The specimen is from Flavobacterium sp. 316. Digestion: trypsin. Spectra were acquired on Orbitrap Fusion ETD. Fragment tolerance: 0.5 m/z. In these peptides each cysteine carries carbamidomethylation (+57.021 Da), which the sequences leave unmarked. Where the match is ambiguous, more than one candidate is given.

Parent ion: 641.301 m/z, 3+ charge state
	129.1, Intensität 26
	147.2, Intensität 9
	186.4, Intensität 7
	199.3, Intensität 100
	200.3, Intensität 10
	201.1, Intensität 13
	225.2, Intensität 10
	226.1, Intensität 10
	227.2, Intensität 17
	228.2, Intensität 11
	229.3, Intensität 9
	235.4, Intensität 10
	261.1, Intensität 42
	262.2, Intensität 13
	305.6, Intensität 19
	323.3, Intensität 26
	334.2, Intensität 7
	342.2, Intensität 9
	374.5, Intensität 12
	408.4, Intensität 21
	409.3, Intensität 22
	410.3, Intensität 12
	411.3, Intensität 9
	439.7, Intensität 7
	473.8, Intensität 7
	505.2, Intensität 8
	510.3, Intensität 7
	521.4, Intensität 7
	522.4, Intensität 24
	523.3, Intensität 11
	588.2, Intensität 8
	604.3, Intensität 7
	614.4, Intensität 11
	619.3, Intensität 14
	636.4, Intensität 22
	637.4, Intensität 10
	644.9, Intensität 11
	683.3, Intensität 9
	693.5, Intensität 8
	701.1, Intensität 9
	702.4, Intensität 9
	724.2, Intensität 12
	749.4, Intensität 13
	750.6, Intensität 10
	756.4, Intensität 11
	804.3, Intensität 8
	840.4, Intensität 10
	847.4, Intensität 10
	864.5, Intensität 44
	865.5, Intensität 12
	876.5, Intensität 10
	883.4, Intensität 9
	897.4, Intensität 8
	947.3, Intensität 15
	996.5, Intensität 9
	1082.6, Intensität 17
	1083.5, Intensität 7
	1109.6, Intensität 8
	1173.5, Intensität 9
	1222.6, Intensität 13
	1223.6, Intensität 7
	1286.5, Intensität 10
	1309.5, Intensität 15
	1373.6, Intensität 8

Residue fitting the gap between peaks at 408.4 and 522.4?
A difference of 114.0 is observed; it matches asparagine (N), residue mass 114.0.

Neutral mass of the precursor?
1920.881 Da [(m/z − 1.00728) × 3].

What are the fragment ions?
147.2 [y1 +K]; 261.1 [y2 +N]; 408.4 [y3 +F]; 522.4 [y4 +N]; 749.4 [y6 +IN]; 864.5 [y7 +D]; 1082.6 [y9 +SM]; 1373.6 [y12 +SGM(ox)]; 227.2 [b2 +II]; 693.5 [b7]; 1173.5 [b11]; 701.1 [b13(2+) +IN]; 129.1 [y1-H2O]; 847.4 [y7-NH3]; 199.3 [a2]; 619.3 [y5-NH3 or b6-NH3]; 636.4 [y5 or b6]; 865.5 [y7 isotope]; 1083.5 [y9 isotope]

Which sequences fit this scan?
IIANHSGM(ox)SMDINNFNK
Posterior probability: 0.95

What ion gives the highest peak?
The signal at m/z 199.3 corresponds to a2, namely the first 2 residues (II), charge 1+, minus CO.